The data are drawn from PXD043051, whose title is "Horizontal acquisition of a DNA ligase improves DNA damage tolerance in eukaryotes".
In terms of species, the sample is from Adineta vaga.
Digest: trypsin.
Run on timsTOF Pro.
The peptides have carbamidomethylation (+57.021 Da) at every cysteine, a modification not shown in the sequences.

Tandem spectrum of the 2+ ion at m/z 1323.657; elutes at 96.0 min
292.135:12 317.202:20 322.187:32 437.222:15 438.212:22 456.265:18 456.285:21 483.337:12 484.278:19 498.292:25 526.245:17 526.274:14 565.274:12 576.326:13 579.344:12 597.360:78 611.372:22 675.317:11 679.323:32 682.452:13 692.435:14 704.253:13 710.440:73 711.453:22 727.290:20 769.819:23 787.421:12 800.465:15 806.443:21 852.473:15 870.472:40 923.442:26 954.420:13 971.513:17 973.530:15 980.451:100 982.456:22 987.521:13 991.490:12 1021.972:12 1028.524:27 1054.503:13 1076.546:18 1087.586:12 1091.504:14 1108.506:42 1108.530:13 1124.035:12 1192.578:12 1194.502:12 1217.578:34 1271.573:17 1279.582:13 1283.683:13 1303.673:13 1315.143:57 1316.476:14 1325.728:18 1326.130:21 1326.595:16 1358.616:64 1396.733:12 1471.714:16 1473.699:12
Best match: LVGDVLLCTGFLSYQGPFNQDFR [0.99]
Modified residues: only the fixed ones
Bonds covered: 16 of 22
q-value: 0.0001
Order not fixed by the main ion series: L1-V2, G3-V5, G10-F11, P17-F18, F22-R23
Labelled peaks: 322.187 y2, 437.222 y3, 484.278 b5, 565.274 y4, 579.344 b6-H2O, 597.360 b6, 679.323 y5, 682.452 a7, 692.435 b7-H2O, 710.440 b7, 852.473 b8-H2O, 870.472 b8, 923.442 y7, 971.513 b9, 980.451 y8, 1091.504 y9-NH3, 1108.506 y9, 1217.578 y21^2+, 1271.573 y10, 1315.143 p-NH3^2+, 1358.616 y11, 1471.714 y12